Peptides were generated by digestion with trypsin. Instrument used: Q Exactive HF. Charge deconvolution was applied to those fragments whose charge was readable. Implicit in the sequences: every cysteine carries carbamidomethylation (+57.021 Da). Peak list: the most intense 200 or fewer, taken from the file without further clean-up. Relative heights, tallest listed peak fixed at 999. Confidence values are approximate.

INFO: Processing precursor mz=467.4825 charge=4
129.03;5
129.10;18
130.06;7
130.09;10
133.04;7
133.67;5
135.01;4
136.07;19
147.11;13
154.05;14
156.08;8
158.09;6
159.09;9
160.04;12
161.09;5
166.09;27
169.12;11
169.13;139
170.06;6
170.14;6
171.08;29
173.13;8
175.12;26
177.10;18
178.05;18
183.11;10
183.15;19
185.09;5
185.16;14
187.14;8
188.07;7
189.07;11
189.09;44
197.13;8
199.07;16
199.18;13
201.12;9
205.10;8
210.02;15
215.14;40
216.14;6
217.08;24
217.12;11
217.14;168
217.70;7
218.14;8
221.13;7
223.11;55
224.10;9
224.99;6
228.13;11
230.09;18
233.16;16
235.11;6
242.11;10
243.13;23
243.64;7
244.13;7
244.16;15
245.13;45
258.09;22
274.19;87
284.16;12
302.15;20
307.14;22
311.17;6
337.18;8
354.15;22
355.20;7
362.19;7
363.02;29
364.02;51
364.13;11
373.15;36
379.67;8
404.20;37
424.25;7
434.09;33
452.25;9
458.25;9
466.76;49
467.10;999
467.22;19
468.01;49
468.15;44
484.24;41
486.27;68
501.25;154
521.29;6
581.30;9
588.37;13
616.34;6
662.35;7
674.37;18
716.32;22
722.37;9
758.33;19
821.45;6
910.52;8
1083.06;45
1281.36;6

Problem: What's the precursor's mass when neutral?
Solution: Computed: 1865.901 Da. Method: (m/z − 1.00728) × 4.

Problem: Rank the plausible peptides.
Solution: LEPSGPISTINPCPPCK
Probability: 99%
Competing matches: nothing close

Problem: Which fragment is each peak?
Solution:
y1-H2O+: 129.10
y1-NH3+: 130.09
immonium C(cam): 133.04
y1+: 147.11
a2+: 215.14
a2+ isotope: 216.14
b2+: 243.13
b2+ isotope: 244.13
y2+: 307.14
y6++: 379.67
y3+: 404.20
b5+: 484.24
y4+: 501.25
b6+: 581.30
y6+: 758.33

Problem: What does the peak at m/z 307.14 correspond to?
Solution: m/z 307.14, ion y2+, the last 2 residues (CK), charge 1+.